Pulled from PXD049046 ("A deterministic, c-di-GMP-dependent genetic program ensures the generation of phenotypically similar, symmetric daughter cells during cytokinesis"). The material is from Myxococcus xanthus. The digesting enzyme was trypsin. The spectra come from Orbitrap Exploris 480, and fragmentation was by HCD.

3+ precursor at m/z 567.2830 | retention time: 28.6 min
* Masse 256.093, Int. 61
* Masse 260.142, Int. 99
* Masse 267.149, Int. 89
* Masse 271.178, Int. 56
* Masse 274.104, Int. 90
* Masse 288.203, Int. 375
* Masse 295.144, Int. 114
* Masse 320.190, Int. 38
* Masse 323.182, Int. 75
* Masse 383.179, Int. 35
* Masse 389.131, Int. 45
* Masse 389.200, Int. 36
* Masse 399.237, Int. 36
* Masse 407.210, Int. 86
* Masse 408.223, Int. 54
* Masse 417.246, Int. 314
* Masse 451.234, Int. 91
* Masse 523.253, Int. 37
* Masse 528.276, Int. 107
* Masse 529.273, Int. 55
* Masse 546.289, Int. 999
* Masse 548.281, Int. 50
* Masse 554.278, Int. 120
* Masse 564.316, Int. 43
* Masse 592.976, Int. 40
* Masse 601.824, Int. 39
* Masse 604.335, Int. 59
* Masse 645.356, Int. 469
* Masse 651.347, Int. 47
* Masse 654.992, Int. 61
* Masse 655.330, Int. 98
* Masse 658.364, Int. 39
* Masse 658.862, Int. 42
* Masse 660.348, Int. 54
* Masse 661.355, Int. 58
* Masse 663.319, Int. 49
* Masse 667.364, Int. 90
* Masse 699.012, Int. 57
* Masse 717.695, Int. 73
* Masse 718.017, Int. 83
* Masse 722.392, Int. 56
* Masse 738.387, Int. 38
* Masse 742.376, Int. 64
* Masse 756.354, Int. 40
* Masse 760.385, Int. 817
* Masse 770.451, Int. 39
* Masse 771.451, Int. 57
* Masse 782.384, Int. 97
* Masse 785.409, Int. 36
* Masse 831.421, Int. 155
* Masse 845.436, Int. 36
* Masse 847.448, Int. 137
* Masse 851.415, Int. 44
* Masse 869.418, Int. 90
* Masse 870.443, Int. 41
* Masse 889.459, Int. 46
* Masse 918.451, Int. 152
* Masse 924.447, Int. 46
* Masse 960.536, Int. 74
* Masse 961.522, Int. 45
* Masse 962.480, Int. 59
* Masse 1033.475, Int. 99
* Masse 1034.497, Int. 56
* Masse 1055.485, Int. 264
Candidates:
* MKFFIDSADVEEIR [0.99]
Molecular formula: C76H118N18O24S
Calculated monoisotopic mass: 1698.8287 Da
Bonds covered: 11 of 13
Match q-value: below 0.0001
Protein match: Probable transaldolase (tal, Q1CZW4)
Location: 1-14
Observed mass: 1698.827 Da
Annotated peaks: 256.093 -> internal DSA-H2O; 260.142 -> b2; 267.149 -> internal FF-CO; 271.178 -> y2-NH3; 274.104 -> internal DSA; 288.203 -> y2; 295.144 -> internal FF; 323.182 -> y5++; 389.131 -> internal DSAD; 389.200 -> b3-H2O; 399.237 -> y3-H2O; 407.210 -> b3; 417.246 -> y3; 523.253 -> internal FFID; 528.276 -> y4-H2O; 546.289 -> y4; 554.278 -> b4; 645.356 -> y5; 667.364 -> b5; 742.376 -> y6-H2O; 760.385 -> y6; 782.384 -> b6; 831.421 -> y7; 851.415 -> b7-H2O; 869.418 -> b7; 918.451 -> y8; 1033.475 -> y9; 1055.485 -> b9